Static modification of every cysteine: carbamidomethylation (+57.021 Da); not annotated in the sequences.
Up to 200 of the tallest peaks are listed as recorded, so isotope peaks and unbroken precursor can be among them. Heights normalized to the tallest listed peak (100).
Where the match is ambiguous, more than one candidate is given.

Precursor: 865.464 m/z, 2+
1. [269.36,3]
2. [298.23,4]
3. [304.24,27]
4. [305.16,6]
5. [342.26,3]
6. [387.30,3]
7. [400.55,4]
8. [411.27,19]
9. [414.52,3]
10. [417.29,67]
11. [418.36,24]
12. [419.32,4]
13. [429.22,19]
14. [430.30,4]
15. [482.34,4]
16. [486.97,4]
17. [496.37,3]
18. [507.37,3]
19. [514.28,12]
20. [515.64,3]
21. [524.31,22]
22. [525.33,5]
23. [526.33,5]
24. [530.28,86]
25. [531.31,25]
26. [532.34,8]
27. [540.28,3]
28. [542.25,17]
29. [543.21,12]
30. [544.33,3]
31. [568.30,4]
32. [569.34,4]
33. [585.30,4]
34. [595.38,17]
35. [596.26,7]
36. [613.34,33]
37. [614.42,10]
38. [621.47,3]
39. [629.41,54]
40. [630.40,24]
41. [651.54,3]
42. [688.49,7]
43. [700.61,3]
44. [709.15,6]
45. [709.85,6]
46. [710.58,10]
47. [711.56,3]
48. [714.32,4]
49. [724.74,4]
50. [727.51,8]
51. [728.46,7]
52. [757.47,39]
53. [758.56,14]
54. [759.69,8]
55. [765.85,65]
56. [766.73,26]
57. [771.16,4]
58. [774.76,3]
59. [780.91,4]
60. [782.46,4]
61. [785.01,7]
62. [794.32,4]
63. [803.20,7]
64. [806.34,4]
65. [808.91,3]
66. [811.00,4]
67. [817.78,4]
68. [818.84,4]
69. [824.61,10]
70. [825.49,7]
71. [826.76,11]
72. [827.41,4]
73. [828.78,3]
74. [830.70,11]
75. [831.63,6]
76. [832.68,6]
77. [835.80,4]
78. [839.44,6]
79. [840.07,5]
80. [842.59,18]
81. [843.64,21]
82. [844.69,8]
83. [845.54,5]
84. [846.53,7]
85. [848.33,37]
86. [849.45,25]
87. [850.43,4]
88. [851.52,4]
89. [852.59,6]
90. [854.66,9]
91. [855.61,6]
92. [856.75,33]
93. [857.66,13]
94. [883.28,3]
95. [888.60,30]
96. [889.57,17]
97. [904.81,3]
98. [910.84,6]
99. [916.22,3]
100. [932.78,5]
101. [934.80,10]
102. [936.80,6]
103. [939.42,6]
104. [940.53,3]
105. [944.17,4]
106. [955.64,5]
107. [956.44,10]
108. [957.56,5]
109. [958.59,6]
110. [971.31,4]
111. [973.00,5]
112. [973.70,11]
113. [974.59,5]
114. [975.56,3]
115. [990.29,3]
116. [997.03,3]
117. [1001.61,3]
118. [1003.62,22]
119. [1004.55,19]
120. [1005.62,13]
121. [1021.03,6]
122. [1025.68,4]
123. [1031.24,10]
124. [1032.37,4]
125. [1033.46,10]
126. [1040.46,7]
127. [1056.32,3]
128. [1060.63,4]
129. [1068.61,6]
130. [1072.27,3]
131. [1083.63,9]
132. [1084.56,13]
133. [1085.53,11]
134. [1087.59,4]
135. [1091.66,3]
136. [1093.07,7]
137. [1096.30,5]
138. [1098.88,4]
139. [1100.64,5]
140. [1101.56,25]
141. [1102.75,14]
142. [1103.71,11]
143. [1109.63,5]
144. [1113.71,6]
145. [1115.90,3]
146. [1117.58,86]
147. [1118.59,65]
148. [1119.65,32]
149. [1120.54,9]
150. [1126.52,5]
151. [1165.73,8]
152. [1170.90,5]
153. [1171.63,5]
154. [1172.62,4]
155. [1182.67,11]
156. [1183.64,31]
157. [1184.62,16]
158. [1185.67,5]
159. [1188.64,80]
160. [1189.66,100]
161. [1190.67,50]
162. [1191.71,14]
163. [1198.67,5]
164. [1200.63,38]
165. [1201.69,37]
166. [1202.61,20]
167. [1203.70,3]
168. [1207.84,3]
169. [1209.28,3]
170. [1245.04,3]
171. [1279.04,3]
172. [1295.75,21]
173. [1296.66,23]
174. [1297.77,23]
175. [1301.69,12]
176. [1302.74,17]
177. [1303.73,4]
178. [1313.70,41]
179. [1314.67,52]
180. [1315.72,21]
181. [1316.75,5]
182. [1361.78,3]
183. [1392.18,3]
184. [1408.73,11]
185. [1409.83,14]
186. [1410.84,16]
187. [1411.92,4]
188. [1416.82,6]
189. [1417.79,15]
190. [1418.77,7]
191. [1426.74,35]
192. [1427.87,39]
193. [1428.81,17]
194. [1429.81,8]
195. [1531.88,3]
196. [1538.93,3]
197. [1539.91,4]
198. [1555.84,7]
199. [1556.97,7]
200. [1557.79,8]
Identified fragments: 304.24 = y2 +ER; 417.29 = y3 +I; 530.28 = y4 +L; 629.41 = y5 +V; 757.47 = y6 +Q; 888.60 = y7 +M; 1003.62 = y8 +D; 1117.58 = y9 +N; 1188.64 = y10 +A; 1301.69 = y11 +I; 1416.82 = y12 +D; 765.85 = y13^2+ +L; 429.22 = b4; 542.25 = b5 +I; 613.34 = b6 +A; 727.51 = b7 +N; 842.59 = b8 +D; 1101.56 = b10 +MQ; 1200.63 = b11 +V; 1313.70 = b12 +L; 1426.74 = b13 +I; 1555.84 = b14 +E; 1171.63 = y10-NH3; 411.27 = b4-H2O; 524.31 = b5-H2O; 595.38 = b6-H2O; 956.44 = b9-NH3; 1083.63 = b10-H2O; 1084.56 = b10-NH3; 1182.67 = b11-H2O; 1295.75 = b12-H2O; 1296.66 = b12-NH3; 1408.73 = b13-H2O; 1409.83 = b13-NH3; 514.28 = a5; 856.75 = parent-H2O^2+; 418.36 = y3 13C; 430.30 = b4 13C; 525.33 = b5-H2O 13C; 531.31 = y4 13C; 596.26 = b6-H2O 13C; 614.42 = b6 13C; 630.40 = y5 13C; 758.56 = y6 13C; 889.57 = y7 13C; 957.56 = b9-NH3 13C; 1085.53 = b10-NH3 13C; 1102.75 = b10 13C; 1118.59 = y9 13C; 1297.77 = b12-NH3 13C; 1427.87 = b13 13C; 1556.97 = b14 13C
ID: SILDIANDMQVLIER
Conf.: 99%
Chemical formula: C74H128N20O25S
Bond coverage: 13 of 14
Source protein: Dihydrolipoamide acetyltransferase component of pyruvate dehydrogenase complex (LINF_050006700, A0A6L0WHQ2)
Location: 361-375
Taxon: Leishmania infantum
Order not fixed by the main ion series: S1-I2

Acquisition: The sample comes from Leishmania infantum. Experimental condition: material: promastigote cells; genotype: parental Cas9 T7 (untagged control); treatment: anti-myc pull-down, no bait (control); extract: anti-myc immunoprecipitate, on-bead tryptic digest. Proteins were cut into peptides with trypsin. These are CID spectra acquired on LTQ Orbitrap Velos. Expect fragment mass errors of up to 0.5 m/z.